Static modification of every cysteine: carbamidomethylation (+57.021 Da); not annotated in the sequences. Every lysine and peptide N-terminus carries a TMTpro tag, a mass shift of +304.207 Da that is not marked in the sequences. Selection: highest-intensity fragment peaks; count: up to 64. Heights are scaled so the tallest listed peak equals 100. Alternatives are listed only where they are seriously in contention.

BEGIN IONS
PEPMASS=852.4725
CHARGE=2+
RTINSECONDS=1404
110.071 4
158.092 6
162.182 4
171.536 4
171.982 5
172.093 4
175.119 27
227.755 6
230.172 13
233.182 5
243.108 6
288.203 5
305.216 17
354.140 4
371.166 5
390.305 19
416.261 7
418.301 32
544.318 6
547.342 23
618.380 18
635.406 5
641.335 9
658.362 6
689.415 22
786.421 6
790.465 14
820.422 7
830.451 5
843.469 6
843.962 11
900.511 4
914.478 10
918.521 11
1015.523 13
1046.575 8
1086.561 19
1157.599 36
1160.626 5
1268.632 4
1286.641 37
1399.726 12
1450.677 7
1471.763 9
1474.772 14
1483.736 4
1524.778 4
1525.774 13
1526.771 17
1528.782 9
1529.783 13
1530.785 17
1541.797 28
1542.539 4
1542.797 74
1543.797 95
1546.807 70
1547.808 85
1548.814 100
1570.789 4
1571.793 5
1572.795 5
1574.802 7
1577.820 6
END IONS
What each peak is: {"158.09": "y1-NH3", "175.12": "y1", "288.20": "y2", "305.22": "cleaved tag", "371.17": "int(QQN)", "390.31": "a1", "416.26": "y3", "418.30": "b1", "544.32": "y4", "547.34": "b2", "618.38": "b3", "641.34": "y5-NH3", "658.36": "y5", "689.42": "b4", "786.42": "y6", "790.47": "b5", "843.47": "precursor-H2O^2", "843.96": "precursor-NH3^2", "900.51": "b6-H2O", "914.48": "y7", "918.52": "b6", "1015.52": "y8", "1046.58": "b7", "1086.56": "y9", "1157.60": "y10", "1160.63": "b8", "1268.63": "y11-H2O", "1286.64": "y11", "1399.73": "b10-NH3"}
Possible identities:
#1 LEAATQQNQQLR - very strong
Modifications: only the fixed ones | Chemical formula: C65[13C]7H123N21[15N]2O24 | Calculated mass: 1702.9287 Da | Explained intensity: 38% | Bonds covered: 11 of 11 | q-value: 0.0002 | Species: Homo sapiens | Residues the ladder does not order: none

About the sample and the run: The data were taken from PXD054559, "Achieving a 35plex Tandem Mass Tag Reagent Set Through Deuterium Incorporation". The sample was prepared from Homo sapiens. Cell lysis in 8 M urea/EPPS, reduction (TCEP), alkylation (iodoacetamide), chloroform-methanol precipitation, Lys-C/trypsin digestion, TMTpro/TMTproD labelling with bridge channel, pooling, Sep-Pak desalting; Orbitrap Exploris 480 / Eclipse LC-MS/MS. Conditions of this sample: material: cells. The proteins were cleaved with trypsin. Ions fragmented via HCD.